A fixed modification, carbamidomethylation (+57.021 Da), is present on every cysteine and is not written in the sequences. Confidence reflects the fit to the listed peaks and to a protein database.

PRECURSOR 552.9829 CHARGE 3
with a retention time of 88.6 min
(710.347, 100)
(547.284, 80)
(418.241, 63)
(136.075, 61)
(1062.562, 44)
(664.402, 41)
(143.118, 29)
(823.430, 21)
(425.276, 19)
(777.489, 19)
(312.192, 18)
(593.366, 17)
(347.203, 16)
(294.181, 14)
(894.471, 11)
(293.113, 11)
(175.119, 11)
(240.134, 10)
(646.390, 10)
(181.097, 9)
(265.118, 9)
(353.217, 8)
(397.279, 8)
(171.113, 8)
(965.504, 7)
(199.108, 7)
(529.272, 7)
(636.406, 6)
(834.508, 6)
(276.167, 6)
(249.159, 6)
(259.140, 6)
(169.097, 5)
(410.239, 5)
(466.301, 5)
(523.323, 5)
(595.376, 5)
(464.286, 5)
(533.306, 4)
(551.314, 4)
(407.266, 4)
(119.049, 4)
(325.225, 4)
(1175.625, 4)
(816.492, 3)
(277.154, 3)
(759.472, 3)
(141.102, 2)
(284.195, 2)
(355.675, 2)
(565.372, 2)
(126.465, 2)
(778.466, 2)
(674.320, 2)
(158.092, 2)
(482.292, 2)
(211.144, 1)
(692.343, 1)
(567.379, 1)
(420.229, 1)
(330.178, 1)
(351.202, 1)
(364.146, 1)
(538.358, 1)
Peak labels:
m/z 175.119: y(1) +R
m/z 276.167: y(2) +T
m/z 347.203: y(3) +A
m/z 418.241: y(4) +A
m/z 547.284: y(5) +E
m/z 710.347: y(6) +Y
m/z 355.675: y(6)(2+)
m/z 823.430: y(7) +L
m/z 894.471: y(8) +A
m/z 965.504: y(9) +A
m/z 1062.562: y(10) +P
m/z 171.113: b(2) +GL
m/z 482.292: b(5) +PTI
m/z 595.376: b(6) +L
m/z 834.508: b(9) +PAA
m/z 158.092: y(1)-NH3
m/z 259.140: y(2)-NH3
m/z 330.178: y(3)-NH3
m/z 529.272: y(5)-H2O
m/z 692.343: y(6)-H2O
m/z 351.202: b(4)-H2O
m/z 464.286: b(5)-H2O
m/z 816.492: b(9)-H2O
m/z 143.118: a(2)
m/z 141.102: internal-PA-CO
m/z 169.097: internal-PA
m/z 181.097: internal-PT-H2O
m/z 199.108: internal-PT
m/z 211.144: internal-LP
m/z 240.134: internal-PAA
m/z 249.159: internal-LY-CO
m/z 265.118: internal-YE-CO
m/z 277.154: internal-LY
m/z 293.113: internal-YE
m/z 294.181: internal-LPT-H2O
m/z 312.192: internal-LPT
m/z 353.217: internal-LPAA
m/z 425.276: internal-LPTI
m/z 593.366: internal-PTILPA
m/z 136.075: immonium Y
Suggested sequence: GLPTILPAALYEAATR [0.99]
PTMs: none
Monoisotopic mass: 1655.9247 Da
Explained intensity: 82%
Cleavages seen: 12 of 15
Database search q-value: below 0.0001
Neutral mass: 1655.927 Da
Stretches of unproven order: G1-L2, P3-I5

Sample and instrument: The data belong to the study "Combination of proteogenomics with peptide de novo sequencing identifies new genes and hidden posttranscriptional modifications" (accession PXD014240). Source species: Sordaria macrospora. Sample conditions: strain: R19027 (wild type); genotype: wild type; genome: PRJNA391581; material: mycelium; time: 7 days; medium: BMM liquid medium; method: trypsin digestion, pH 8. enzyme=trypsin.